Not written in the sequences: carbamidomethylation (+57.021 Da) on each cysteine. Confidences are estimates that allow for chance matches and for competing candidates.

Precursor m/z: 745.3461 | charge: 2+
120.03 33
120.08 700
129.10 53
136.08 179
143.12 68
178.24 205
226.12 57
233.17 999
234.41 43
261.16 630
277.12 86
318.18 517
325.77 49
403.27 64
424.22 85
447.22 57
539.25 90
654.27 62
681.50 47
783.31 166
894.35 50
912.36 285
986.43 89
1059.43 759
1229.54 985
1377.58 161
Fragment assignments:
120.08: immonium F
129.10: y1-H2O
136.08: immonium Y
233.17: a2
261.16: b2
277.12: int(FE)
318.18: b3
424.22: y3
539.25: y4
654.27: y5
783.31: y6
894.35: y7-H2O
912.36: y7
1059.43: y8
1229.54: b10
Candidate sequences: {"FLGLFEEDDYNK": "very high, 99%"}
Modified residues: none | Formula: C69H96N14O23 | Error: +0.2 ppm | Intensity explained: 87% | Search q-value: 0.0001 | Protein: Calcium-binding mitochondrial carrier protein Aralar1 isoform X1 (LOC113500848, A0A7E5WA69) | Protein positions: 57-68 | Measured neutral mass: 1488.678 Da

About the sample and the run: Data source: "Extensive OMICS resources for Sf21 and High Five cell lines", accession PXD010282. Species listed for the study: Spodoptera frugiperda and Trichoplusia ni. Experimental condition: strain: High Five; material: cells; extract: tryptic peptides, high pH reversed-phase prefractionated; method: MaxQuant Andromeda peak list, HCD FTMS. The digestion used trypsin. These are deconvoluted peaks, so an ion of higher charge, the precursor included, can appear at its 1+ m/z.